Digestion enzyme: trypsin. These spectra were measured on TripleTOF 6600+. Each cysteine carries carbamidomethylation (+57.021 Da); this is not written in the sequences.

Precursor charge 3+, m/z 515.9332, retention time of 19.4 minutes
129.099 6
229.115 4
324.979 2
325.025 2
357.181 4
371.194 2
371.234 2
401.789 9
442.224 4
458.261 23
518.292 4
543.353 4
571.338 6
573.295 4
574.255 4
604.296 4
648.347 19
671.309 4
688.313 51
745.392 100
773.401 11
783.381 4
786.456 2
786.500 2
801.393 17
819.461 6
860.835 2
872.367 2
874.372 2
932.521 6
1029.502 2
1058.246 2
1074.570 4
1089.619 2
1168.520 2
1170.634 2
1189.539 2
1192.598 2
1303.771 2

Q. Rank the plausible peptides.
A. DDIKTDIPMEQLK, probability 99%

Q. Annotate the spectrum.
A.
- y5, 648.347
- y6 +P, 745.392
- y9 +TDI, 1074.570
- b5, 573.295
- b6 +D, 688.313
- b7 +I, 801.393
- b9 +PM, 1029.502
- y3-NH3, 371.234
- b7-H2O, 783.381
- parent^2, 773.401
- int(EQL), 371.194

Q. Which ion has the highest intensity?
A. What appears at m/z 745.392 is y6, namely the last 6 residues (PMEQLK), charge 1+.

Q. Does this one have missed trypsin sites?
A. 1 skipped, after K4.